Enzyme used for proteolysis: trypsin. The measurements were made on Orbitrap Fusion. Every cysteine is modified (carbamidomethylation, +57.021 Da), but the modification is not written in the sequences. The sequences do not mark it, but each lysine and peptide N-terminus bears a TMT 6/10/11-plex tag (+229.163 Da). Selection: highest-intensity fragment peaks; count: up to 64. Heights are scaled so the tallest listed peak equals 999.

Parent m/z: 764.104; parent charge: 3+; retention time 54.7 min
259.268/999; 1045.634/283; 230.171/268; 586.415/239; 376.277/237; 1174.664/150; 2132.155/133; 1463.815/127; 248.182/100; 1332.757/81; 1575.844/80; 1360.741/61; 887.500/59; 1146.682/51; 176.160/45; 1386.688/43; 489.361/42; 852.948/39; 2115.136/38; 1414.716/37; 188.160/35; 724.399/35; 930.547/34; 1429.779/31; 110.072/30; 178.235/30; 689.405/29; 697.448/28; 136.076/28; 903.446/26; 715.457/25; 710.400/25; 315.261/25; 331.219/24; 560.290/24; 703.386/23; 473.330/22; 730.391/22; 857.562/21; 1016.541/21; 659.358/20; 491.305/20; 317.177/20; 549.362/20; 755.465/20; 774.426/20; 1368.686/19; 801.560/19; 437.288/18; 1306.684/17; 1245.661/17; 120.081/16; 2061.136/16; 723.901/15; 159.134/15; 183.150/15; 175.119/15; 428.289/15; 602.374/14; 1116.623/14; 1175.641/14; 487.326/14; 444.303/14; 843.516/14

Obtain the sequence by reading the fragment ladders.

The precursor sits at m/z 764.104 with charge 3+, so the neutral mass is 2289.290 Da.

y ladder, read from the C-terminal end, beginning with water plus a proton (19.018):
y1 376.277: +357.259 = K(+229.16)
y2 489.361: +113.084 = L/I
y3 586.415: +97.054 = P
y4 715.457: +129.042 = E
y5 843.516: +128.059 = Q
y6 930.547: +87.031 = S
y7 1116.623: +186.076 = W
y8 1245.661: +129.038 = E
Gap between the last y ion and the whole peptide (MH+): 1044.64 = an unresolved gap

b series | from N-terminus | start H+ (1.007):
b1 331.219: +330.212 = T with the terminal +229.16
b2 444.303: +113.084 = L/I
b3 801.560: +357.257 = K(+229.16)
b5 1045.634: +244.074 = a gap consistent with D + E, or M(+15.99) + P
b? 1575.844: +530.210 = an unresolved gap

From these steps alone: TLK(244.074 Da)EWSQEPLK. L stands for leucine or isoleucine, which have the same mass.

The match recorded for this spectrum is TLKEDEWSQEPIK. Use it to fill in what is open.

The gap of 244.074 is ED, calculated 244.070.
Whole peptide: calculated 2289.282 Da, measured 2289.290.

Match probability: 99%
Peak identities: 1045.634 (b5), 230.171 (intact tag), 586.415 (y3), 376.277 (y1), 1575.844 (b9), 489.361 (y2), 852.948 (b10^2), 724.399 (b8^2), 930.547 (y6), 1429.779 (b8-18), 697.448 (y4-18), 715.457 (y4), 331.219 (b1), 801.560 (b3), 1245.661 (y8), 1116.623 (y7), 444.303 (b2), 843.516 (y5)